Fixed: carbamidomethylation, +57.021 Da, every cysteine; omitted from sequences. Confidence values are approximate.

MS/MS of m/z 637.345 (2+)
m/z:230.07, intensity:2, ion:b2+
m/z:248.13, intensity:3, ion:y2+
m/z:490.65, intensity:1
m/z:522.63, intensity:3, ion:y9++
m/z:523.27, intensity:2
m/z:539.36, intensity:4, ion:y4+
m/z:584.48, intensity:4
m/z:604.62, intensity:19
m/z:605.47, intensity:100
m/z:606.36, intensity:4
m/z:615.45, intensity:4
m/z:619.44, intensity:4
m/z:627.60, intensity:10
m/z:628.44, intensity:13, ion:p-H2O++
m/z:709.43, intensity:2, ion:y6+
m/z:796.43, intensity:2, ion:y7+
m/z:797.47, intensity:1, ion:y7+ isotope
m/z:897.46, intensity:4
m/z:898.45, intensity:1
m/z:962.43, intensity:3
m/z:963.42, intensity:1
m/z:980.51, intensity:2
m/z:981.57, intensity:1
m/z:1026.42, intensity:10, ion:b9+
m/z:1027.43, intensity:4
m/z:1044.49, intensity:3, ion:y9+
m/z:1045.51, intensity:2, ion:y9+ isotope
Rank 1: TQM(ox)TSAVR(+6)EPK(+4)
Conf.: 0.99
Mods: oxidation on M3, a heavy SILAC label on R8 and a SILAC label on K11
Calculated mass: 1272.6741 Da
Intensity explained: 22%
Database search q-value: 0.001
Order taken from the database: T1-Q2, M3-T4, A6-V7, R8-E9, P10-K11

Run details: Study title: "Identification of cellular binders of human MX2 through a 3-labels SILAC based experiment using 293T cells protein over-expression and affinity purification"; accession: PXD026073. organism=Homo sapiens. The sample: strain: 293T; material: cell lysate; extract: streptavidin affinity purification. The enzyme used for digestion was trypsin. Recorded on LTQ Orbitrap Velos. MS2 resolution: low (0.5 m/z tolerance).